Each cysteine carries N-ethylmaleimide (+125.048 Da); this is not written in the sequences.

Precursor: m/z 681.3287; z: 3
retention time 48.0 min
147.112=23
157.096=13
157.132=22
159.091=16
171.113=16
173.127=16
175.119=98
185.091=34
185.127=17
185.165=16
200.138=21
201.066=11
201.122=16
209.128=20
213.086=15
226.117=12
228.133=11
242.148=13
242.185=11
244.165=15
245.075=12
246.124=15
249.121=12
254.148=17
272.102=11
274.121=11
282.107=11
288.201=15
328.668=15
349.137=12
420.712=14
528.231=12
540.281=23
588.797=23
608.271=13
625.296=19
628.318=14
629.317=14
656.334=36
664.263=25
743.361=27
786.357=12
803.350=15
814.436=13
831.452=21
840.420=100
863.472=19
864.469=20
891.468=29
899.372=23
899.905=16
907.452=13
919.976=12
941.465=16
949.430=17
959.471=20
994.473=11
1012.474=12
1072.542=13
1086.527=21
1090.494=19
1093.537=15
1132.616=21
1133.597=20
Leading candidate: DPSLDTNSSLATPSPSPEAR
Probability: 90%
Other contenders: nothing close
PTMs: none
Elemental formula: C84H136N24O35
Calculated mass: 2040.9600 Da
Error: +2.1 ppm
Bonds covered: 7 of 19
Protein match: LIM domain binding 3 (Ldb3, A0A096MJ01)
Observed mass: 2040.964 Da
Order not shown by the fragments: D1-P2, S3-D5, T6-A11, P15-A19
Peak assignments:
- 175.12: y1
- 185.09: a2
- 213.09: b2
- 282.11: b3-H2O
- 328.67: y6^2
- 420.71: y8^2
- 528.23: b5
- 656.33: y6
- 743.36: y7
- 840.42: y8
- 899.37: b9-H2O
- 941.47: y9

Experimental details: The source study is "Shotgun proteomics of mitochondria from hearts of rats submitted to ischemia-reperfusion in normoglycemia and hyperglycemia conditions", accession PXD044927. In terms of species, the sample is from Rattus norvegicus. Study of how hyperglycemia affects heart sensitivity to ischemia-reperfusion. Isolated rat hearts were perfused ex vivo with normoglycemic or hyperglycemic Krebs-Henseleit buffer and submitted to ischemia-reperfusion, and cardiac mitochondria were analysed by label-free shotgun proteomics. Recorded for this sample: material: cardiac mitochondria; treatment: ex vivo ischemia-reperfusion; medium: hyperglycemic Krebs-Henseleit buffer. The digestion used trypsin. Recorded on Q Exactive HF.